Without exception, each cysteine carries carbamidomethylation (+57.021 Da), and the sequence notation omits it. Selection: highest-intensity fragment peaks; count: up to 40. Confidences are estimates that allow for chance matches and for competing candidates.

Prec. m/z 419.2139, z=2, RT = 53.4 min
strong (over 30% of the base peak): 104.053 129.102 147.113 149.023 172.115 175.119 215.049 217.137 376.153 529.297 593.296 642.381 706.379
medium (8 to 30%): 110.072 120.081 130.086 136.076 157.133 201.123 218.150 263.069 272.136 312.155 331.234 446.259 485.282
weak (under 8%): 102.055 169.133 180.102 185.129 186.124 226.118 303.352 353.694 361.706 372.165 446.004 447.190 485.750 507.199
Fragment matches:
ion	m/z
y1	147.11
y2	218.15
y3	331.23
y4	446.26
y5	593.30
y6	706.38
y6²⁺	353.69
b4	507.20
y1-H2O	129.10
y1-NH3	130.09
y2-NH3	201.12
y5-CH4SO	529.30
y6-CH4SO	642.38
a2	217.14
int. LM(ox)D	376.15
int. M(ox)DLA	447.19
immonium M	104.05
Potential peptides:
1. MLM(ox)DLAK (almost certain, 99%)
Calculated mass: 836.4136 Da
Intensity explained: 61%
Order taken from the database: none

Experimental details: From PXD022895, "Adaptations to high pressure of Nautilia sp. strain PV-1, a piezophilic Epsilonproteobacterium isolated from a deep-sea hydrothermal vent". Sample from Nautilia sp. PV-1. Sample conditions: strain: PV-1; material: cells; genome: NZ_CP026530. Digestion protease: trypsin. Measured on Q Exactive HF.